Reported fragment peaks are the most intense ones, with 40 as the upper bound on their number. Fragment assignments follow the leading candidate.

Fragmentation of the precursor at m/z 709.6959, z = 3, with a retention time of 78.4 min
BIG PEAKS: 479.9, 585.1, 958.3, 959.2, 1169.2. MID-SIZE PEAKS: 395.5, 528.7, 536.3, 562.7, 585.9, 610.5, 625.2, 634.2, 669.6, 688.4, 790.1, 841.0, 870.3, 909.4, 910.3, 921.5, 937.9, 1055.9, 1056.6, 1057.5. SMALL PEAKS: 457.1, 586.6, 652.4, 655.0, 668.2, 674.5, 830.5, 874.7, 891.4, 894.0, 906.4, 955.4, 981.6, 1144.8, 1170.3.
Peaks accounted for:
395.5,y7(2+)
479.9,y9(2+)
528.7,b10(2+)
536.3,y10(2+)
585.1,b11(2+)
634.2,b12(2+) or y18(3+)
669.6,b13(2+)
790.1,y7
891.4,b9-H2O
906.4,y17-H2O(2+)
909.4,b9
910.3,b9 isotope
958.3,y9
959.2,y9 isotope
1056.6,b10
1057.5,b10 isotope
First choice: [Gln->pyro-Glu]-QDAVKDLGVFIPAPMAQGMR (prob. 90%)
Modifications: cyclisation to pyroglutamate on the N-terminus
Calculated monoisotopic mass: 2126.0653 Da
Error: +0.3 ppm
From protein: Eukaryotic translation initiation factor 4 gamma 2 (EIF4G2, P78344)
Protein positions: 328-347
Species: Homo sapiens
Order taken from the database: Q1-V9, P12-A13, P14-R20

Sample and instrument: The sample derives from Homo sapiens. Sample conditions: material: cultured cells; health: colorectal cancer; mixed cell lines: SW480 (non-metastatic) and SW620 (metastatic). Cleaved with trypsin. Tandem mass spectra were obtained on LTQ Orbitrap Velos. Fragment masses are of low resolution, good to about 0.5 m/z.